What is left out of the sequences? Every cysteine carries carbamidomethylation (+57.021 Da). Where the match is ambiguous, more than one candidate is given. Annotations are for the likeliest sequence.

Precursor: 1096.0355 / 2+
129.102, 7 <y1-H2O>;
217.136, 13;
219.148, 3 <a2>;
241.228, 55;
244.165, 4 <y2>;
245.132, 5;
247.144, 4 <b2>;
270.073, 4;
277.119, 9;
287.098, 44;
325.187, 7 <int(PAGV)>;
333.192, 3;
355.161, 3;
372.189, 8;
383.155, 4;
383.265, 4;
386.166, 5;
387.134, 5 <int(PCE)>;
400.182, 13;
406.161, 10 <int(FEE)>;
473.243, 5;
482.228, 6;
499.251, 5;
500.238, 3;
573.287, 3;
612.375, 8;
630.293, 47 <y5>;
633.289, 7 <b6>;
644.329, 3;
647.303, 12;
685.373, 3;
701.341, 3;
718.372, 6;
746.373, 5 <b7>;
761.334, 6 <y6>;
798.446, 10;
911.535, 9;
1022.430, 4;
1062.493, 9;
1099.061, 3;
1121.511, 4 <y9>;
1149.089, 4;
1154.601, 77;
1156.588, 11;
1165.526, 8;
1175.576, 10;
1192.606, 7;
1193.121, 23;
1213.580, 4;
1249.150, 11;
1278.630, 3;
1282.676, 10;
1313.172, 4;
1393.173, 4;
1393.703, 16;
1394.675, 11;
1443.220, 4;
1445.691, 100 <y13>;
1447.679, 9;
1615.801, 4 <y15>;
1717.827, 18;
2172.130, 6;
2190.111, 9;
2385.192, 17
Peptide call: VFEEAGLPAGVVNFMPCEPK 90%
Modifications: only the fixed ones
Formula: C99H151N23O29S2
Calculated monoisotopic mass: 2190.0489 Da
Precursor error: +3.4 ppm
Explained intensity: 29%
Order not shown by the fragments: V1-F2, E3-A5, P8-V11, V12-F14, P16-E18, P19-K20

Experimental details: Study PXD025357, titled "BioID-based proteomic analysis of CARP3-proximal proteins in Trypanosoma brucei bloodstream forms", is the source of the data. The sample is from Trypanosoma brucei. Conditions of this sample: material: cells; time: bloodstream form. Peptides were produced with trypsin as the protease. Measurements were performed with Q Exactive as the instrument. The software merged each recognised isotope cluster into one peak at charge 1.